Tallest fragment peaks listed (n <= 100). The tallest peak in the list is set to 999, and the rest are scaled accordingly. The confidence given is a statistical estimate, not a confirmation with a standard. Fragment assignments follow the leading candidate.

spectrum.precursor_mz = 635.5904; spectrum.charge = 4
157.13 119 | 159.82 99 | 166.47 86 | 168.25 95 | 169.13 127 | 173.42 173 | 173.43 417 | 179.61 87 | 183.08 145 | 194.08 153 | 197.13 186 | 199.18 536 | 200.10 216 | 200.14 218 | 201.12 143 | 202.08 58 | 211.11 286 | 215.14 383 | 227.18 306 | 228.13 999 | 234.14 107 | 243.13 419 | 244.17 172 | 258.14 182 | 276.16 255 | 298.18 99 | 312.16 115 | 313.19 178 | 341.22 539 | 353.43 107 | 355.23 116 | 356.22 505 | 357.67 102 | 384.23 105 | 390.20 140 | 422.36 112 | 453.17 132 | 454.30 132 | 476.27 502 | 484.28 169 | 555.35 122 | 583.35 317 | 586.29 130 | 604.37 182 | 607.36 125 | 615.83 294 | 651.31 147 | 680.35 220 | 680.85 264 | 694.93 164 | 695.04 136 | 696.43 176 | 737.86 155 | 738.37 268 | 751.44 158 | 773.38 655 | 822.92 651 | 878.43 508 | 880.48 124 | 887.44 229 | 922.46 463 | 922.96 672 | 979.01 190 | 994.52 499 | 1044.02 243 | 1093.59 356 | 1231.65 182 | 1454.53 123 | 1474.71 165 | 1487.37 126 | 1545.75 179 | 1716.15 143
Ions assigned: 199.18 = internal LL-CO; 200.10 = internal AQ; 200.14 = a2; 201.12 = internal SI; 211.11 = b2-NH3; 215.14 = internal LE-CO; 227.18 = internal LL; 228.13 = b2; 243.13 = internal LE; 258.14 = y2-H2O; 276.16 = y2; 313.19 = internal IAQ; 341.22 = b3; 355.23 = internal QLL; 356.22 = internal LLE; 453.17 = internal ADEH; 454.30 = b4; 476.27 = y4; 484.28 = internal QLLE; 555.35 = a5; 583.35 = b5; 604.37 = y5; 615.83 = y10^2; 680.35 = y11^2; 680.85 = y11^2+i; 696.43 = b6; 737.86 = y12^2; 751.44 = y6; 773.38 = y13^2; 822.92 = y14^2; 878.43 = y15-NH3^2; 880.48 = y7; 922.46 = y16^2; 922.96 = y16^2+i; 979.01 = y17^2; 994.52 = y8; 1093.59 = y9; 1474.71 = y12; 1545.75 = y13
Best candidate: VQLLEIAQVADEHVNEFKSIEK
P(correct): 0.99
Other possibilities: none close
Modified residues: none | Elemental formula: C113H183N29O37 | Monoisotopic mass: 2538.3330 Da | Precursor error: -0.2 ppm | Share of listed intensity explained: 72% | Taxon: Beta vulgaris | Measured neutral mass: 2538.332 Da

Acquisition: Enzyme used for proteolysis: trypsin. The spectra come from Orbitrap Fusion, and fragmentation was by HCD.